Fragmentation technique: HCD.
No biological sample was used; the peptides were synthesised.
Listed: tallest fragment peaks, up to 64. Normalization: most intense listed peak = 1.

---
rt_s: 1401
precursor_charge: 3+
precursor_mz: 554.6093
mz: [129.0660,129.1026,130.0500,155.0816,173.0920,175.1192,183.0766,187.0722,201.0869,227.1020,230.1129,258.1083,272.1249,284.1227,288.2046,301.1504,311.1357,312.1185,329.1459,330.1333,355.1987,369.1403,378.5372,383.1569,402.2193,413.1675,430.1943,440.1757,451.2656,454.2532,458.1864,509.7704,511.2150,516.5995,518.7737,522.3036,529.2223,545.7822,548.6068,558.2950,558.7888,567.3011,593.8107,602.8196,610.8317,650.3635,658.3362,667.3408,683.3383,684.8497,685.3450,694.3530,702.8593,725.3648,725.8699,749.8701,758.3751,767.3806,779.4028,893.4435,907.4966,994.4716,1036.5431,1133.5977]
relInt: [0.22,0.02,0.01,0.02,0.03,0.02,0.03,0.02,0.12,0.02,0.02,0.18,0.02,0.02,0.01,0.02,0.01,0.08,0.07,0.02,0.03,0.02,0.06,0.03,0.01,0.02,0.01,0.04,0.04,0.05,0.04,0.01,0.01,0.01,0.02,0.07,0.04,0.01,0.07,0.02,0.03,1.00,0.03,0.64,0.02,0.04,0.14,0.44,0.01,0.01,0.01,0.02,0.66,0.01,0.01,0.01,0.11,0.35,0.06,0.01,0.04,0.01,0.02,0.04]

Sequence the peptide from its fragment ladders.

Precursor record: m/z 554.6093 | charge 3+ | neutral mass 1660.806 Da.

y series, read from the C-terminus, starting from water plus a proton (19.018):
y1 175.1192: +156.1014 = R
y2 288.2046: +113.0854 = L/I
y3 451.2656: +163.0610 = Y
y4 522.3036: +71.0380 = A
y5 650.3635: +128.0599 = Q
y6 779.4028: +129.0393 = E
y7 907.4966: +128.0938 = K
y8 1036.5431: +129.0465 = E
y9 1133.5977: +97.0546 = P
MH+ minus the last y ion: 528.22 = a gap that this step does not resolve

The b ions, taken from the N-terminus, build up from a proton (1.007):
b? 129.0660: +128.0587 = a mass that would fit Q, or A + G
b? 258.1083: +129.0423 = E
b? 329.1459: +71.0376 = A
b? 458.1864: +129.0405 = E
b? 529.2223: +71.0359 = A

Together the steps give <128.0587>EAEAPEKEQAYLR, with each open stretch written as its mass. L is written for L/I.

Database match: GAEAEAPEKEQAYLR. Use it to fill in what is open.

GA weighs 128.059, for the gap of 128.0587.
Its calculated mass is 1660.806 Da, and the precursor gives 1660.806.

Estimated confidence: 99%
Ion assignments: 129.0660 -> b2 | 173.0920 -> int. AE-CO | 175.1192 -> y1 | 183.0766 -> int. AE-H2O | 201.0869 -> int. AE | 227.1020 -> int. PE | 230.1129 -> a3 | 258.1083 -> b3 | 272.1249 -> int. AEA | 288.2046 -> y2 | 301.1504 -> a4 | 311.1357 -> b4-H2O | 329.1459 -> b4 | 355.1987 -> int. PEK | 430.1943 -> a5 | 440.1757 -> b5-H2O | 451.2656 -> y3 | 454.2532 -> y7 2+ | 458.1864 -> b5 | 509.7704 -> y8-H2O 2+ | 511.2150 -> b6-H2O | 518.7737 -> y8 2+ | 522.3036 -> y4 | 529.2223 -> b6 | 548.6068 -> prec-H2O 3+ | 558.2950 -> y9-H2O 2+ | 558.7888 -> y9-NH3 2+ | 567.3011 -> y9 2+ | 593.8107 -> y10-H2O 2+ | 602.8196 -> y10 2+ | 650.3635 -> y5 | 658.3362 -> y11-H2O 2+ | 667.3408 -> y11 2+ | 683.3383 -> int. PEKEQA | 694.3530 -> y12-NH3 2+ | 702.8593 -> y12 2+ | 758.3751 -> y13-H2O 2+ | 767.3806 -> y13 2+ | 779.4028 -> y6 | 907.4966 -> y7 | 1036.5431 -> y8 | 1133.5977 -> y9